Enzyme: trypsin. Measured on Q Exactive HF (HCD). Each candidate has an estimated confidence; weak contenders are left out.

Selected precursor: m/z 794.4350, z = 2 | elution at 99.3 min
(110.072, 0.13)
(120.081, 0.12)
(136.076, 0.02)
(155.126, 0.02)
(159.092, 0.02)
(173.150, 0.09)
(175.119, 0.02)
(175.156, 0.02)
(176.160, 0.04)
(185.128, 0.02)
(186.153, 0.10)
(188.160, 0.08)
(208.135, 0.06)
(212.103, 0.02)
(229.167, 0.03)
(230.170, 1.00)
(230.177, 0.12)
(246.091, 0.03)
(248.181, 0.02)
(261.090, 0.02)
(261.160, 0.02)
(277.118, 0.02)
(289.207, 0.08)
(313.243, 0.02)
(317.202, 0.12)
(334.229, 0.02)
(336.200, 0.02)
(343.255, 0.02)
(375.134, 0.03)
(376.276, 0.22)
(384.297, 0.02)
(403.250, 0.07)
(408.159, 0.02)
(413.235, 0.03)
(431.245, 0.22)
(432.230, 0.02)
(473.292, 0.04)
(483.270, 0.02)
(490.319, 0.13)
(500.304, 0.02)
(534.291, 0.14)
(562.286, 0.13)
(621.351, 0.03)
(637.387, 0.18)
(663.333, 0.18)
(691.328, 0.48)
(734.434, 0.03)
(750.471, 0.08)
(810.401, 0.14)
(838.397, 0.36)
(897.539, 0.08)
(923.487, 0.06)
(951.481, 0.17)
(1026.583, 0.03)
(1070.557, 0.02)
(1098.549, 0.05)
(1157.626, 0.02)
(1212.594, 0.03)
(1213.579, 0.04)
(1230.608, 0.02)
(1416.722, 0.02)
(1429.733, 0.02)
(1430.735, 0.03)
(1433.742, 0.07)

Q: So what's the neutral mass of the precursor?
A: 1586.855 Da, i.e. (m/z − 1.00728) × 2.

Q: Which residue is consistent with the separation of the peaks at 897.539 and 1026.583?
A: The distance between the peaks is 129.044, which fits the residue mass of glutamate (E), 129.043.

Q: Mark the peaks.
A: 120.081: imm. F, 230.170: whole tag, 246.091: int NM, 261.090: int ME, 261.160: int FL, 277.118: int EF, 289.207: a(1), 317.202: b(1), 375.134: int NME, 376.276: y(1), 403.250: a(2), 408.159: int MEF, 413.235: b(2)-H2O, 431.245: b(2), 473.292: y(2)-NH3, 490.319: y(2), 534.291: a(3), 562.286: b(3), 637.387: y(3), 663.333: a(4), 691.328: b(4), 750.471: y(4), 810.401: a(5), 838.397: b(5), 897.539: y(5), 923.487: a(6), 951.481: b(6), 1026.583: y(6), 1070.557: a(7), 1098.549: b(7), 1157.626: y(7), 1212.594: b(8)

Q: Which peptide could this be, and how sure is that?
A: [+229.1629]-SNMEFLFNK[+229.1629], near certain, 99%

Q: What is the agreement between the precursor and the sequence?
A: The theoretical value, m/z 794.4339, yields a relative error of +1.4 ppm.